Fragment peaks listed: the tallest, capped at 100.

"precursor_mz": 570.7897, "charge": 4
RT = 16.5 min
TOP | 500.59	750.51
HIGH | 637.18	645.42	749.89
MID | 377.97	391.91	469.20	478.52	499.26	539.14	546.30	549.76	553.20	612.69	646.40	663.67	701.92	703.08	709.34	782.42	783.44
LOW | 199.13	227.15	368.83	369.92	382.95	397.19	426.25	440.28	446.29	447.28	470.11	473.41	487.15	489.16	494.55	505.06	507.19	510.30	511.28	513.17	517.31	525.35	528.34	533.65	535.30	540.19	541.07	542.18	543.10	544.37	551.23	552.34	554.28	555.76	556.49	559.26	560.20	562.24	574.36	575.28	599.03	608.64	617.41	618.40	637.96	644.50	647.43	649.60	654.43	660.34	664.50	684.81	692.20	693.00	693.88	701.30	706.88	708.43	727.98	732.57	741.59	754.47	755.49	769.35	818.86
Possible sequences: {"[+229.1629]-SEAGAHPEGMEGATRPGLQR": 0.99}
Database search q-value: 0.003 | Protein match: S-geranylgeranyl-glutathione receptor P2RY8 (P2RY8, Q86VZ1) | Residues: 335-354 | Taxon: Homo sapiens | Observed mass: 2279.130 Da | Order not fixed by the main ion series: S1-E2, G4-A5, G9-M10, G12-P16, G17-R20
Fragment annotation:
- y4, 473.41
- y9(2+), 478.52
- y10(2+), 543.10
- y12(2+), 637.18
- y13(2+), 701.30
- y14(2+), 749.89
- y14(3+), 500.59
- y18(3+), 612.69
- b2, 446.29
- b3, 517.31
- b5, 645.42
- b6, 782.42
- b6(2+), 391.91
- b10(2+), 599.03
- b11(2+), 663.67
- y5-NH3, 553.20
- y6-H2O, 708.43
- b3-H2O, 499.26
- b2 M+1, 447.28
- y5-NH3 M+1, 554.28
- b5 M+1, 646.40
- b6 M+1, 783.44

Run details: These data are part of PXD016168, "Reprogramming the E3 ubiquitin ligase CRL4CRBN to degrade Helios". Sample organism: Homo sapiens. The sample: run type: fraction series; strain: Jurkat; material: cells; health: T-cell acute lymphoblastic leukemia cell line; time: 4 hours; tmt channels: vehicle (DMSO) x3, ALV1 1 µM, ALV2 1 µM; fraction: 8. The peptides come from proteins digested with trypsin. Spectra were recorded on Orbitrap Fusion Lumos using CID fragmentation. Fragments were measured at unit resolution, so match them within 0.5 m/z.